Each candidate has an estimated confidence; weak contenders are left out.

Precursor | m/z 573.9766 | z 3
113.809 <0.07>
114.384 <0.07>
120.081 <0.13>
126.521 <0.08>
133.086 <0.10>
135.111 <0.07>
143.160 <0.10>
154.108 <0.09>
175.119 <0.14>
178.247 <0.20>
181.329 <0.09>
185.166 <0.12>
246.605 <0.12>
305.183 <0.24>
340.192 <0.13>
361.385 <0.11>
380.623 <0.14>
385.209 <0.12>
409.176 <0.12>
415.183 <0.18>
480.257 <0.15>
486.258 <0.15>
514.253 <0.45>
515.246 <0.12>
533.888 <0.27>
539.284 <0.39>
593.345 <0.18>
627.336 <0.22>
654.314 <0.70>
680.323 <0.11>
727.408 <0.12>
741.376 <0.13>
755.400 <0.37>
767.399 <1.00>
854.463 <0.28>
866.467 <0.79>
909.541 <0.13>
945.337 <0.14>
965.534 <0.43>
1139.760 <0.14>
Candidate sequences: {"IGEDVLQVVIDSFTGK": "99%"}
Modifications: none; Elemental formula: C77H126N18O26; Monoisotopic mass: 1718.9091 Da; Precursor mass error: -0.6 ppm; Matched intensity: 61%
Fragment assignments: 120.081 -> imm(F), 305.183 -> y3, 415.183 -> b4, 486.258 -> a5, 514.253 -> b5, 539.284 -> y5, 627.336 -> b6, 654.314 -> y6, 755.400 -> b7, 767.399 -> y7, 854.463 -> b8, 866.467 -> y8, 965.534 -> y9

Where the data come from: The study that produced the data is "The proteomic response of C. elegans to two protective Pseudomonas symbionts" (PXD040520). Origin (species): Caenorhabditis elegans. Sample conditions: material: whole body; genotype: wild type; treatment: Pseudomonas lurida MYb11; time: 12 h post L4 (young adult); medium: peptone-free medium plates. enzyme=trypsin. The mass spectrometer used was Orbitrap Fusion Lumos, with HCD as the fragmentation method.